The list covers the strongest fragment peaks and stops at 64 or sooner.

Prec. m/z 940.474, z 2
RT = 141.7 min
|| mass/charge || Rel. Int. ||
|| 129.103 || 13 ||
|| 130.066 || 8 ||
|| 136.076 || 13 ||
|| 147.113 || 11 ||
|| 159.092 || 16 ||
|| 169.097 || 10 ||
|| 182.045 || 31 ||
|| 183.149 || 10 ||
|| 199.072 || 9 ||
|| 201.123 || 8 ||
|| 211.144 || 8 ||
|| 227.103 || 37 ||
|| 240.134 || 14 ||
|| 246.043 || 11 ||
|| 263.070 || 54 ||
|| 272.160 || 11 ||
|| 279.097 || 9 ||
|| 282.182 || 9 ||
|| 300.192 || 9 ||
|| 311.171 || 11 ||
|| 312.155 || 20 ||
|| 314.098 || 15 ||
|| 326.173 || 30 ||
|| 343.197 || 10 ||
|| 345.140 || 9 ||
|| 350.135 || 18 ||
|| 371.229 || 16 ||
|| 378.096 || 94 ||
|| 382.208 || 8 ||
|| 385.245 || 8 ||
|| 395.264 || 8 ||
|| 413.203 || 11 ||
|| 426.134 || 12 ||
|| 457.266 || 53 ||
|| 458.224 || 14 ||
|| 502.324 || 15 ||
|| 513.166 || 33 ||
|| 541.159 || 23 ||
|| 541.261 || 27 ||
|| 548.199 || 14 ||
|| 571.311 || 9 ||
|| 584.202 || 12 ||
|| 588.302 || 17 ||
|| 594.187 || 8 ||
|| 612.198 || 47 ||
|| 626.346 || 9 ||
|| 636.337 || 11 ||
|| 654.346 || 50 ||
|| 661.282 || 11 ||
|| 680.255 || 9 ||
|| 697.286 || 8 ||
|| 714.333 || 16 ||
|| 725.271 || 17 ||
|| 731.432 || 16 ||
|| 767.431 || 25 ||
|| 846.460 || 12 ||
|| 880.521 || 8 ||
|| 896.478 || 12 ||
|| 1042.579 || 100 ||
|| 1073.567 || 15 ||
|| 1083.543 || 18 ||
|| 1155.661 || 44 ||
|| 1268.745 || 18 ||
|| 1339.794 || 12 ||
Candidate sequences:
1. DM(+15.99)DYAILPVDTQLIEK: 0.99
Modifications: oxidation on M2
Matched intensity: 64%
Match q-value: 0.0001
Source protein: Vitellogenin-1 (vit-1, P55155)
Measured neutral mass: 1878.933 Da
Interpreted peaks: y1 (147.113) | y4 (502.324) | y6 (731.432) | y7 (846.460) | y9 (1042.579) | y10 (1155.661) | y11 (1268.745) | y12 (1339.794) | b2 (263.070) | b3 (378.096) | b4 (541.159) | b5 (612.198) | y1-H2O (129.103) | y3-H2O (371.229) | b2-CH4SO (199.072) | b3-CH4SO (314.098) | b5-CH4SO (548.199) | b5-H2O (594.187) | b6-CH4SO (661.282) | a4 (513.166) | a5 (584.202) | internal LP-CO (183.149) | internal LP (211.144) | internal DY (279.097) | internal PVD (312.155) | internal TQL (343.197) | internal DTQ (345.140) | internal DYA (350.135) | internal AILP (395.264) | internal PVDT (413.203) | internal M(+15.99)DY (426.134) | internal DTQL (458.224) | internal PVDTQ (541.261) | internal PVDTQL (654.346) | Imm-Y (136.076)

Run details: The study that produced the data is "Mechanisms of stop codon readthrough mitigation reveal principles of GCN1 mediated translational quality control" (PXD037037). Species in the dataset: Caenorhabditis elegans and Homo sapiens. Digestion enzyme: trypsin. Instrument: Q Exactive HF (fragmentation by HCD).